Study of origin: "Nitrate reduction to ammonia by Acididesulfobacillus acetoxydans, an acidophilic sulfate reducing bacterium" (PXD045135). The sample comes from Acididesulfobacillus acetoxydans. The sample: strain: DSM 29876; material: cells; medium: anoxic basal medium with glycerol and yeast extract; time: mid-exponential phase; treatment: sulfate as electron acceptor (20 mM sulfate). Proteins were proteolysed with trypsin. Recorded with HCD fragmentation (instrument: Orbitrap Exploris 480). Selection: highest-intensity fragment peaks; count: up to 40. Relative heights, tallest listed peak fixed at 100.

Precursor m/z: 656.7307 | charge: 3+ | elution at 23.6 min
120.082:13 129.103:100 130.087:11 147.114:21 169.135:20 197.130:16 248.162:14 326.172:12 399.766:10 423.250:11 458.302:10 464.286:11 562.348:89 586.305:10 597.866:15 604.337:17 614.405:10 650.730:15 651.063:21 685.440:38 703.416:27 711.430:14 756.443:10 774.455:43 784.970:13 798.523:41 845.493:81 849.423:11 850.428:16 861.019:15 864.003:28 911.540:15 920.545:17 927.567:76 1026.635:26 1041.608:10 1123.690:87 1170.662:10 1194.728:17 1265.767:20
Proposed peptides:
  KIGTFGVAAPVEIARPITK 99%
Chemical formula: C91H154N24O24
Calculated mass: 1967.1568 Da
Bonds covered: 15 of 18
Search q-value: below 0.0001
Protein match: Methyl-accepting chemotaxis protein (MCP) signalling domain (DEACI_0168, A0A8S0Y064)
Observed mass: 1967.170 Da
Stretches of unproven order: G3-T4, G6-V7, P16-I17
Fragment matches: 147.11 y1, 248.16 y2, 458.30 y4, 614.41 y5, 685.44 y6, 798.52 y7, 399.77 y7 2+, 927.57 y8, 464.29 y8 2+, 1026.64 y9, 1123.69 y10, 562.35 y10 2+, 1194.73 y11, 597.87 y11 2+, 1265.77 y12, 711.43 y14 2+, 784.97 y15 2+, 864.00 y17 2+, 920.55 y18 2+, 703.42 b7, 774.46 b8, 845.49 b9, 423.25 b9 2+, 1041.61 b11, 1170.66 b12, 861.02 b17 2+, 911.54 b18 2+, 129.10 y1-H2O, 130.09 y1-NH3, 756.44 b8-H2O, 650.73 parent-H2O 3+, 651.06 parent-NH3 3+, 169.14 internal PV-CO, 197.13 internal PV, 326.17 internal PVE, 120.08 Imm-F